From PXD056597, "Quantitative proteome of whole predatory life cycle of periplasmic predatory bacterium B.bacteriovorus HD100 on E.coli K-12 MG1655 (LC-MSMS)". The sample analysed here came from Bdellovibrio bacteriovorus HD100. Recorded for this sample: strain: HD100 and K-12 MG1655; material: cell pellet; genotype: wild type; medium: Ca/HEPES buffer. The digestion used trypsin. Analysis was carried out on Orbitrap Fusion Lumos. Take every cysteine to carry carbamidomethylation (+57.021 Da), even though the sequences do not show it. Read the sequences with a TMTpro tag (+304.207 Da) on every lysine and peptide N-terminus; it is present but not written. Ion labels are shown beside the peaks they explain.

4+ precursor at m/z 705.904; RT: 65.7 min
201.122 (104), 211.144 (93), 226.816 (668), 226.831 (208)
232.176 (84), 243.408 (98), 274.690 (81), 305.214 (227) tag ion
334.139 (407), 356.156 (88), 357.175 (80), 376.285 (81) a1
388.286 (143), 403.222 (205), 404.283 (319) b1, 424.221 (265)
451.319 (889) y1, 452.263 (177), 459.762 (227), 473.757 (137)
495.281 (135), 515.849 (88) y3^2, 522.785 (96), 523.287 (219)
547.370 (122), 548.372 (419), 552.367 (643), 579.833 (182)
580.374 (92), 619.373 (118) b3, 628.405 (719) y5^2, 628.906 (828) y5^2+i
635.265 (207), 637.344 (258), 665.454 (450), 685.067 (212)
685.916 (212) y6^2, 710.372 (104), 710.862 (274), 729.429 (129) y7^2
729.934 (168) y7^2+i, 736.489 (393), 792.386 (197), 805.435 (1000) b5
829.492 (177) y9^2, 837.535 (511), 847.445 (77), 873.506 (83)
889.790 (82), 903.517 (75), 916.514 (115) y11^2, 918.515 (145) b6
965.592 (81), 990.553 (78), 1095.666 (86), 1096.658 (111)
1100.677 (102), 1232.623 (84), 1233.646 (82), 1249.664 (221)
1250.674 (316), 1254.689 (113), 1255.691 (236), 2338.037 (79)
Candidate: VSQADIASSSLSDPQFKK
Reliability: 0.99
Not ruled out: none close
Matched intensity: 35%; Backbone bonds with an ion: 11 of 17; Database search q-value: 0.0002; Neutral mass: 2819.587 Da; Residues whose order the peaks leave open: S2-Q3, A4-D5, S10-L11, P14-Q15, F16-K17